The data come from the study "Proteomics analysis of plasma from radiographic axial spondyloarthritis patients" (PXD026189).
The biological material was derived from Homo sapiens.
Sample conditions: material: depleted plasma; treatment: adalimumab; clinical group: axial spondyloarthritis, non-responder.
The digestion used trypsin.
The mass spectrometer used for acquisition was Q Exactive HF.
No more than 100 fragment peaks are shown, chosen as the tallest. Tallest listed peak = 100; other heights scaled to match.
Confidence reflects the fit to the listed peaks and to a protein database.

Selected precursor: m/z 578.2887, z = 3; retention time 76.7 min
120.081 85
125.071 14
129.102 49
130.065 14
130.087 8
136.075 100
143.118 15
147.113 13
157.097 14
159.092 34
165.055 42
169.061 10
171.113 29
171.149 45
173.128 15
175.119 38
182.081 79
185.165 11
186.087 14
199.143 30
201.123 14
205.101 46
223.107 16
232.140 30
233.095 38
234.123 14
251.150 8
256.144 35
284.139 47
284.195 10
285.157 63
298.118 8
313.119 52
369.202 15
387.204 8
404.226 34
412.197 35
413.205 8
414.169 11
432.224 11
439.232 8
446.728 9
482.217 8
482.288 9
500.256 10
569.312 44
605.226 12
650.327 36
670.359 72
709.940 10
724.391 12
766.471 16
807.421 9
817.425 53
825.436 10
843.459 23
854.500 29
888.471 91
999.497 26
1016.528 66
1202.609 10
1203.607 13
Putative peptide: LGN(deam)FPWQAFTSIHGR at M+1
ID confidence: highly likely
Mods: deamidation on N3 | Chemical formula: C81H114N22O21 | Monoisotopic mass: 1730.8529 Da | Matched intensity: 52% | Cleavages seen: 12 of 14 | Protein: Complement C1r subcomponent-like protein (C1RL, Q9NZP8) | Position in protein: 253-267 | Protein's organism: Homo sapiens | Order not fixed by the main ion series: L1-G2, N3-F4
Assignments: 175.119 [y1+], 232.140 [y2+], 369.202 [y3+], 482.288 [y4+], 569.312 [y5+], 285.157 [y5++], 670.359 [y6+], 817.425 [y7+], 888.471 [y8+], 1016.528 [y9+], 1202.609 [y10+], 650.327 [y11++], 171.113 [b2+], 999.497 [y9-NH3+], 500.256 [y9-NH3++], 143.118 [a2+], 173.128 [int(SI-CO)], 201.123 [int(SI)], 251.150 [int(IH)], 256.144 [int(PW-CO)], 284.139 [int(PW)], 412.197 [int(PWQ)], 439.232 [int(TSIH)], 120.081 [immonium F], 159.092 [immonium W], 1203.607 [y10+ M+1]